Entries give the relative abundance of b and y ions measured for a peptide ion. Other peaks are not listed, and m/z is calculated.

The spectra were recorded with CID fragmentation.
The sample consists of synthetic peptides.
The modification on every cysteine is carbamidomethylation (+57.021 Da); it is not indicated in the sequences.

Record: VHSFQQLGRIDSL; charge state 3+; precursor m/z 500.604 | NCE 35
[901.510,0.030] (y8+)|[840.436,0.010] (b7+)|[773.452,0.150] (y7+)|[727.352,0.170] (b6+)|[700.868,0.020] (y12++)|[684.855,0.730] (b12++)
[660.367,0.630] (y6+)|[641.339,0.460] (b11++)|[632.338,0.050] (y11++)|[603.346,0.060] (y5+)|[599.294,0.080] (b5+)|[588.822,0.010] (y10++)
[583.825,0.110] (b10++)|[527.283,0.090] (b9++)|[471.235,0.050] (b4+)|[451.259,0.140] (y8++)|[449.233,0.040] (b8++)|[447.245,0.040] (y4+)
[420.722,1.000] (b7++)|[387.229,0.100] (y7++)|[364.180,0.300] (b6++)|[334.161,0.030] (y3+)|[330.687,0.050] (y6++)|[300.150,0.090] (b5++)
[237.135,0.020] (b2+)|[219.134,0.070] (y2+)

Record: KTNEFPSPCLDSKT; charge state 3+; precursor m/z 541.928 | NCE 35
[1004.472,0.027] (y9+)|[907.419,0.040] (y8+)|[820.387,0.373] (y7+)|[804.389,0.600] (b7+)|[752.859,0.920] (b13++)|[748.340,0.093] (y13++)
[723.334,0.107] (y6+)|[717.357,0.027] (b6+)|[688.811,0.107] (b12++)|[645.295,0.107] (b11++)|[640.795,0.027] (y11++)|[620.304,0.480] (b5+)
[587.782,0.160] (b10++)|[576.274,0.427] (y10++)|[563.304,0.173] (y5+)|[531.240,0.147] (b9++)|[502.740,0.480] (y9++)|[473.235,0.333] (b4+)
[454.213,0.040] (y8++)|[451.224,0.067] (b8++)|[450.219,0.187] (y4+)|[410.697,1.000] (y7++)|[402.698,0.440] (b7++)|[359.182,0.080] (b6++)
[344.193,0.013] (b3+)|[335.193,0.187] (y3+)|[310.656,0.027] (b5++)|[282.155,0.027] (y5++)|[248.160,0.027] (y2+)|[230.150,0.013] (b2+)

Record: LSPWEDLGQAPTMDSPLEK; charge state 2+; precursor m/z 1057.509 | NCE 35
[1967.906,0.040] (b18+)|[1838.863,0.040] (b17+)|[1816.842,0.030] (y16+)|[1630.763,0.130] (y15+)|[1628.726,0.030] (b15+)|[1541.694,0.090] (b14+)
[1501.720,1.000] (y14+)|[1426.667,0.020] (b13+)|[1386.693,0.080] (y13+)|[1295.627,0.090] (b12+)|[1273.609,0.240] (y12+)|[1216.588,0.080] (y11+)
[1194.579,0.060] (b11+)|[1097.526,0.210] (b10+)|[1088.529,0.290] (y10+)|[1026.489,0.200] (b9+)|[1017.492,0.540] (y9+)|[1000.967,0.040] (y18++)
[957.451,1.000] (y17++)|[920.439,0.050] (y8+)|[908.925,0.060] (y16++)|[898.430,0.080] (b8+)|[841.409,0.090] (b7+)|[819.392,0.160] (y7+)
[815.885,0.080] (y15++)|[751.364,0.130] (y14++)|[728.325,0.040] (b6+)|[693.850,0.020] (y13++)|[688.351,0.050] (y6+)|[613.298,0.210] (b5+)
[608.798,0.040] (y11++)|[573.324,0.120] (y5+)|[486.292,0.050] (y4+)|[389.239,0.040] (y3+)

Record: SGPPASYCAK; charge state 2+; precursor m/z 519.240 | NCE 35
[796.366,0.120] (y7+)|[699.313,0.020] (y6+)|[628.276,0.040] (y5+)|[541.244,0.020] (y4+)|[497.235,0.010] (b6+)|[475.724,0.020] (y9++)
[447.213,1.000] (y8++)|[410.203,0.020] (b5+)|[242.114,0.020] (b3+)

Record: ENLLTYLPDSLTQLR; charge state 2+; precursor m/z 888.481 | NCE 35
[1601.842,0.010] (b14+)|[1419.784,0.040] (y12+)|[1306.700,0.190] (y11+)|[1259.652,0.010] (b11+)|[1205.652,0.200] (y10+)|[1042.589,0.390] (y9+)
[929.505,1.000] (y8+)|[847.456,0.180] (b7+)|[832.452,0.040] (y7+)|[734.372,0.080] (b6+)|[717.425,0.140] (y6+)|[630.393,0.020] (y5+)
[603.330,0.020] (y10++)|[571.309,0.030] (b5+)|[517.309,0.040] (y4+)|[470.261,0.020] (b4+)|[416.262,0.010] (y3+)|[357.177,0.030] (b3+)

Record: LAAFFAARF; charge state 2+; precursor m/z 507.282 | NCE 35
[900.473,0.060] (y8+)|[848.478,0.440] (b8+)|[829.436,0.700] (y7+)|[758.398,0.410] (y6+)|[692.377,0.080] (b7+)|[621.340,0.160] (b6+)
[611.330,0.880] (y5+)|[550.302,0.260] (b5+)|[464.262,0.510] (y4+)|[450.740,0.020] (y8++)|[424.742,1.000] (b8++)|[415.221,0.110] (y7++)
[403.234,0.250] (b4+)|[393.224,0.250] (y3+)|[379.703,0.020] (y6++)|[322.187,0.130] (y2+)|[256.166,0.200] (b3+)|[185.128,0.210] (b2+)
[166.086,0.100] (y1+)